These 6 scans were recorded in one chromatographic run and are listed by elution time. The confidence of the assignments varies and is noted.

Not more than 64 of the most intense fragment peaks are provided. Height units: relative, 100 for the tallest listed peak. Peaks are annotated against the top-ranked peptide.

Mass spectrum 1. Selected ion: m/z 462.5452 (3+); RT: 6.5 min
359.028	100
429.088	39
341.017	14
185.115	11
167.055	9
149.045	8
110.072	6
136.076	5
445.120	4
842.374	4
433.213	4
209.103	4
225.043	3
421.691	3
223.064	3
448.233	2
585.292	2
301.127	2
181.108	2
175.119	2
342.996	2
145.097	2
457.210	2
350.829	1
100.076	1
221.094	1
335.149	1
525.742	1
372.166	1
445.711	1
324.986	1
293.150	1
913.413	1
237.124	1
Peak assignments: imm H at 110.072; imm Y at 136.076; y6 at 842.374; y6++ at 421.691; y3 at 448.233; y4 at 585.292; y1 at 175.119; a2 at 145.097; y7++ at 457.210; y8+++ at 350.829; y2 at 335.149; y8++ at 525.742; y4++ at 293.150; y7 at 913.413
ID: ATYHAPC[Carbamidomethyl]HLC[Carbamidomethyl]R (90%)
Chemical formula: C58H88N20O16S2
Calculated monoisotopic mass: 1384.6129 Da
Measured neutral mass: 1384.614 Da

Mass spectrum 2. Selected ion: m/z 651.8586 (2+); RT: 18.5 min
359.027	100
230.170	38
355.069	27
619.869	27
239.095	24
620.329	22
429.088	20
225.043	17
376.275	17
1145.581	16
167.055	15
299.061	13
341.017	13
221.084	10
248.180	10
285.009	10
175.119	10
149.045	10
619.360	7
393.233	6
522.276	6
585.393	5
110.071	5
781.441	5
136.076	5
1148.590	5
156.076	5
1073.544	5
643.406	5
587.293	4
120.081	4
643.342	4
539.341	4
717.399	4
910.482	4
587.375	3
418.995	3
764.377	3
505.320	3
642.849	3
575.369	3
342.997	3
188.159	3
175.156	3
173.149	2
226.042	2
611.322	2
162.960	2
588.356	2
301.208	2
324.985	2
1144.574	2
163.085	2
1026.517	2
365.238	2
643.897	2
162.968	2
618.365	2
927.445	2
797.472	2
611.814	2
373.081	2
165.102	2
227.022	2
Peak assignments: no ion series assigned
ID: unidentified
Measured neutral mass: 1301.703 Da

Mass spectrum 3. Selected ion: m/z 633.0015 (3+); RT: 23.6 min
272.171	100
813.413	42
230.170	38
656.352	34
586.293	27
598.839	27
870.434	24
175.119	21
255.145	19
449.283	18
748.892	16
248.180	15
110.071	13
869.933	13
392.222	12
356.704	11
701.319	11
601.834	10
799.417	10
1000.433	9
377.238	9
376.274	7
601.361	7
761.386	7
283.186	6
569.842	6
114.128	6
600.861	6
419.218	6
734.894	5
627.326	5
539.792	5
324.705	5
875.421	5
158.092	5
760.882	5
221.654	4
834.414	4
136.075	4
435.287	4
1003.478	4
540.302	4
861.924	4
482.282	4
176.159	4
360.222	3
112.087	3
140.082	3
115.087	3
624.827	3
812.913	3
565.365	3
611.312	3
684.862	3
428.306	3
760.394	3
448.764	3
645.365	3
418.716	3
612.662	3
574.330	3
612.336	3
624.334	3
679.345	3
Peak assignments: y2 at 272.171; b10++ at 813.413; tag ion at 230.170; b7++ at 656.352; y5 at 586.293; b6++ at 598.839; y1 at 175.119; y2-NH3 at 255.145; b3++ at 449.283; b9++ at 748.892; y6 at 701.319; y9 at 1000.433; b1 at 377.238; y11++ M+1 at 761.386; precursor-NH3+++ at 627.326; y1-NH3 at 158.092; y11++ at 760.882; imm Y at 136.075; b2 at 540.302; imm R-NH3 at 112.087; b8++ at 684.862; y10++ at 679.345
ID: [TMT6plex]-FYK[TMT6plex]PSDN[Deamidated]GQEPR (99%)
Chemical formula: C79[13C]8H131N19[15N]2O26
Calculated monoisotopic mass: 1895.9783 Da
Measured neutral mass: 1895.983 Da

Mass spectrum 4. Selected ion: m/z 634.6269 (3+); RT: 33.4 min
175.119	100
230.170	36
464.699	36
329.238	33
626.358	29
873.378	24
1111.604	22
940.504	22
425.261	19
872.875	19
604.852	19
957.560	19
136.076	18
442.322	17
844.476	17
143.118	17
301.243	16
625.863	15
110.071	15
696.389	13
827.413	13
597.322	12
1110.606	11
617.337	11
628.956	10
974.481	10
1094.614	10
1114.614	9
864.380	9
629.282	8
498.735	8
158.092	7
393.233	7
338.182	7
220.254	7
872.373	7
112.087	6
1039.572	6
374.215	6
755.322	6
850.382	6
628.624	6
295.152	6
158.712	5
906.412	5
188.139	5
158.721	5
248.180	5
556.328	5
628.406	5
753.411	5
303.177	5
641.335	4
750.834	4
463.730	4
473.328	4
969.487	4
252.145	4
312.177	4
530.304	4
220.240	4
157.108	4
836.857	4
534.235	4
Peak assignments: y1 at 175.119; tag ion at 230.170; imm Y at 136.076; b4 at 696.389; b3 at 597.322; y6 at 617.337; precursor-NH3+++ at 628.956; y1-NH3 at 158.092; b1 at 393.233; imm R-NH3 at 112.087; y3 at 374.215; y13++ at 755.322; precursor-H2O+++ at 628.624; y8 at 906.412; y2 at 303.177; y5 at 530.304; y1-H2O at 157.108
ID: [TMT6plex]-YFGVYDC[Carbamidomethyl]ESGVAQR + a sodium ion in place of a proton (+21.982 Da) (site open) (90%)
Measured neutral mass: 1900.859 Da

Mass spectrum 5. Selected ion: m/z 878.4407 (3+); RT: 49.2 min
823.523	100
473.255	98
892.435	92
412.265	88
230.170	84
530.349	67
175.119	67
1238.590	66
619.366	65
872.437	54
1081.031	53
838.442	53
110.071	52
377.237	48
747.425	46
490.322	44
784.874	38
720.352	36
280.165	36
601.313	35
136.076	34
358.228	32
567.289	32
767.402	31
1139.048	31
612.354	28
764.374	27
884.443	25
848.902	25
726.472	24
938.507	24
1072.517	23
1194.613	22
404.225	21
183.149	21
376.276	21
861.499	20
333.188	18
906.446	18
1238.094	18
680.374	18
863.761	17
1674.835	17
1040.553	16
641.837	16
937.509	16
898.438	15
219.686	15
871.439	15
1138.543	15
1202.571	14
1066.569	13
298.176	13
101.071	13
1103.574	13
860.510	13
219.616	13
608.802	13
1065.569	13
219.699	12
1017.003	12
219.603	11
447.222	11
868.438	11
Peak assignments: b2 at 473.255; b5 at 892.435; tag ion at 230.170; y1 at 175.119; precursor-H2O+++ at 872.437; y19++ at 1081.031; y8 at 838.442; internal PLS-H2O at 280.165; b3 at 601.313; imm Y at 136.076; b1 at 358.228; y5 at 567.289; y7 at 767.402; y20++ M+1 at 1139.048; b4 at 764.374; y19-NH3++ at 1072.517; y11 at 1194.613; y4 at 404.225; y3 at 333.188; y6 at 680.374; y9 at 937.509; y16++ at 871.439; y20++ at 1138.543; y10 M+1 at 1066.569; internal PLS at 298.176; imm Q at 101.071; y10 at 1065.569; y18++ at 1017.003
ID: [TMT6plex]-QDQYQPLSVEEQVASLYAGTR and a sodium ion in place of a proton (+21.982 Da), position not fixed by the fragments (90%)
Measured neutral mass: 2632.300 Da

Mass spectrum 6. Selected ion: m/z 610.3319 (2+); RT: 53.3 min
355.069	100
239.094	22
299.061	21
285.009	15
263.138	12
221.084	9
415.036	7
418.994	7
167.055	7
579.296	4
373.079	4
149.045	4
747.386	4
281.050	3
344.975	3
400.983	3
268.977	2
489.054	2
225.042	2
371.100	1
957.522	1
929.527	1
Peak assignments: y2 at 263.138; b3 at 579.296; b5 at 747.386; b7 at 957.522; a7 at 929.527
ID: [TMT6plex]-AYDPAPLPF (65%); something else (35%)
Measured neutral mass: 1218.649 Da

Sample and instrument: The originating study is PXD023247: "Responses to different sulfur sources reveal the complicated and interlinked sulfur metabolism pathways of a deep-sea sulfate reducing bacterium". The sample is from Oceanidesulfovibrio marinus. A sulfate-reducing bacterium isolated from deep-sea cold seep sediment was grown in sulfate-reducing medium with different added sulfur sources (sulfate, thiosulfate, sulfite, sulfide) or incubated in situ at a cold seep versus the laboratory, and its proteome was compared by TMT-labelled quantitative proteomics. The runs are high-pH reverse-phase fractions of a pooled TMT-labelled peptide mixture. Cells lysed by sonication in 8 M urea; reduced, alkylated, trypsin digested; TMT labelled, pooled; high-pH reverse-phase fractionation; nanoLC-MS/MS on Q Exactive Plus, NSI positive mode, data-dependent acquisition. The sample: run type: fraction series; strain: CS1; material: cells. The protein sample was treated with trypsin for digestion. The mass spectrometer used was Q Exactive Plus, with HCD as the fragmentation method.